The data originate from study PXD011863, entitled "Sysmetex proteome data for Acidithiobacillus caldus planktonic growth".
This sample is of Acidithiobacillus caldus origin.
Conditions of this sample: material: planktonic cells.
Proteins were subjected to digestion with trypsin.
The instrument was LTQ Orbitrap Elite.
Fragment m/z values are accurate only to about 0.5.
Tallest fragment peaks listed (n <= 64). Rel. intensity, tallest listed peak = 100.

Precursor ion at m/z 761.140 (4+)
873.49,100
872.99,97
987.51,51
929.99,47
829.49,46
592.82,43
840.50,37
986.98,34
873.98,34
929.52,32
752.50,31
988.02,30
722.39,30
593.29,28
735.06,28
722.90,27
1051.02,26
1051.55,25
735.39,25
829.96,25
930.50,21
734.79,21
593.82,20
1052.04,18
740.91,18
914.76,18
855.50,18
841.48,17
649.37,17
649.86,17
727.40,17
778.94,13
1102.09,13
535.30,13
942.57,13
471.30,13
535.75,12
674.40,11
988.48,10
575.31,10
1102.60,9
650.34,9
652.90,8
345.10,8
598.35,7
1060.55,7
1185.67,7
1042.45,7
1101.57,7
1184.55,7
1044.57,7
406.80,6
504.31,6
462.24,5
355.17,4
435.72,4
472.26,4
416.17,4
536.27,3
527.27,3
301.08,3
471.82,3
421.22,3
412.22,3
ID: AIARGEEITQDISTLEDESGIDQLRPGK (prob. 98%)
Mods: none
Formula: C127H213N37O49
Calculated mass: 3040.5313 Da
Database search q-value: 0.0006
Protein: Acetyl-coenzyme A synthetase (acsA, A0A1E7YT94)
Position in protein: 628-655
Ions assigned: 301.08 -> y3 | 412.22 -> b4 | 471.30 -> b9^2 | 535.30 -> b10^2 | 592.82 -> b11^2 | 598.35 -> b6 | 649.37 -> b12^2 | 722.39 -> y13^2 | 727.40 -> b7 | 778.94 -> y14^2 | 829.49 -> y15^2 | 840.50 -> b8 | 841.48 -> b8 isotope | 855.50 -> b16-H2O^2 | 872.99 -> y16^2 | 914.76 -> b25^3 | 929.52 -> y17^2 | 1051.02 -> y19^2 | 1101.57 -> y20^2 | 1184.55 -> b11